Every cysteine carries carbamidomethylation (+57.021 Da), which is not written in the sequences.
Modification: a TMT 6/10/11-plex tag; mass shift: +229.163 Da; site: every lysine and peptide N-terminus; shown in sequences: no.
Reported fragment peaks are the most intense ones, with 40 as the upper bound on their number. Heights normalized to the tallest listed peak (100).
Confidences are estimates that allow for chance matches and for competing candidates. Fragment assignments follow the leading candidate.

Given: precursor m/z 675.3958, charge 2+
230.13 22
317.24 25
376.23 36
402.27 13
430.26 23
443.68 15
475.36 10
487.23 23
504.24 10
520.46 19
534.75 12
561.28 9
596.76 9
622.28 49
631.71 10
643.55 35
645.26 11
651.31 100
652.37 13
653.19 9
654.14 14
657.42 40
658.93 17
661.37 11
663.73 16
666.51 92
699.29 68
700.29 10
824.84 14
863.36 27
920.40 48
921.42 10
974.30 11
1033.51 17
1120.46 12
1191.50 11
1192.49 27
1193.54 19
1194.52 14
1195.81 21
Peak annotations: y1 +K (376.23), y2 +Q (504.24), y3 +F (651.31), y5 +PD (863.36), y6 +G (920.40), y7 +I (1033.51), b1 +S (317.24), b2 +I (430.26), b3 +G (487.23), b5 +PD (699.29), b7 +FQ (974.30), a2 (402.27), precursor-H2O^2+ (666.51), y3 isotope (652.37), b5 isotope (700.29), y6 isotope (921.42)
Putative peptide: SIGPDFQK, 0.99
Modifications: only the fixed ones
Formula: C56[13C]8H102N12[15N]2O17
Calculated mass: 1348.7756 Da
Backbone bonds with an ion: 6 of 7
Source protein: Calponin-2 (CNN2, Q99439)
Neutral mass: 1348.777 Da
Peptide ends: one end was not made by the enzyme

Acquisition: organism=Homo sapiens. The sample: material: cells (streptavidin-enriched proximity-labeled proteins); genotype: doxycycline-inducible AT1R-APEX overexpression; extract: biotin-streptavidin enrichment; method: TMT multiplexed labeling, Orbitrap. Proteins were proteolysed with trypsin. MS/MS fragmentation: CID. Fragment m/z values are accurate only to about 0.5.